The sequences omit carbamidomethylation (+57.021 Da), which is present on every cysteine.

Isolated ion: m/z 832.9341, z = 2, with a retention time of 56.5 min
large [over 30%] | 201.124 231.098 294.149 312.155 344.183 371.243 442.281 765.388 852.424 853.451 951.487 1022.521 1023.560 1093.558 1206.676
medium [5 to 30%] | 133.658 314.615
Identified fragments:
mz,ion
371.243,y3
442.281,y4
765.388,y7
852.424,y8
951.487,y9
1022.521,y10
1093.558,y11
312.155,b3-H2O
201.124,a2
Best hit: EVTELAAVSGHEAPVR
Match confidence: firm, 99%
Modifications: none; Molecular formula: C71H117N21O25; Monoisotopic mass: 1663.8529 Da; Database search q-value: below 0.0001

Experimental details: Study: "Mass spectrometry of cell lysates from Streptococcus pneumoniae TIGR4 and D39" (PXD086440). Species listed for the study: Streptococcus pneumoniae TIGR4 and Streptococcus pneumoniae D39. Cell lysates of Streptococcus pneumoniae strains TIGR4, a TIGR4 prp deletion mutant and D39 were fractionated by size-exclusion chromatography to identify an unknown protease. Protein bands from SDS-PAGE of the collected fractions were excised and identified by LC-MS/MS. Digested with trypsin. Which instrument? Q Exactive HF.